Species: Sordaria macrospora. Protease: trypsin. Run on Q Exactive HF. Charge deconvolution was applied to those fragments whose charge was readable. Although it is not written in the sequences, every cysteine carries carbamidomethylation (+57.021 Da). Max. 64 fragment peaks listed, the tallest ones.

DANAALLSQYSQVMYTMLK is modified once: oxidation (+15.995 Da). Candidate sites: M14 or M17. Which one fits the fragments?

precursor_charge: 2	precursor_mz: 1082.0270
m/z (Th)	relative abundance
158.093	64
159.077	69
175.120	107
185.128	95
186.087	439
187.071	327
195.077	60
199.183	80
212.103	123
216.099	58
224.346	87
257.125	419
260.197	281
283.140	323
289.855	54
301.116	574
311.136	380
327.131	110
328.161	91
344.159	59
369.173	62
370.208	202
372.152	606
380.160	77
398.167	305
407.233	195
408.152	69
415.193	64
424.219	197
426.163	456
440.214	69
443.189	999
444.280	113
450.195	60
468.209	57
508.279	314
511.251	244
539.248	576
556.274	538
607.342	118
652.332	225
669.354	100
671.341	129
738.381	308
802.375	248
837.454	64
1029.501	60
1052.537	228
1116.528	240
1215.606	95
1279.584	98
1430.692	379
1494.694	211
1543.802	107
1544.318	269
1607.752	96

The residue carrying it is M17: DANAALLSQYSQVMYTM(ox)LK. With the modification on M17 there is a fit to y(3) at 407.233, y(4) at 508.279 and y(5) at 671.341; with it on M14 there is not.

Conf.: secure
Labelled peaks: y(2) at 260.20; y(3) at 407.23; y(4) at 508.28; y(5) at 671.34; y(6) at 802.38; y(8) at 1029.50; y(9) at 1116.53; y(10) at 1279.58; y(12) at 1494.69; y(13) at 1607.75; b(2) at 187.07; b(3) at 301.12; b(4) at 372.15; b(5) at 443.19; b(6) at 556.27; b(7) at 669.35; y(4)-CH4SO at 444.28; y(5)-CH4SO at 607.34; y(7)-CH4SO at 837.45; y(9)-CH4SO at 1052.54; y(10)-CH4SO at 1215.61; y(12)-CH4SO at 1430.69; b(5)-NH3 at 426.16; b(6)-NH3 at 539.25; b(7)-NH3 at 652.33; b(8)-H2O at 738.38; a(2) at 159.08; a(4) at 344.16; a(5) at 415.19; internal AN-CO at 158.09; internal AL at 185.13; internal AN at 186.09; internal SQ at 216.10; internal ANA at 257.13; internal ANAA at 328.16; internal NAAL at 370.21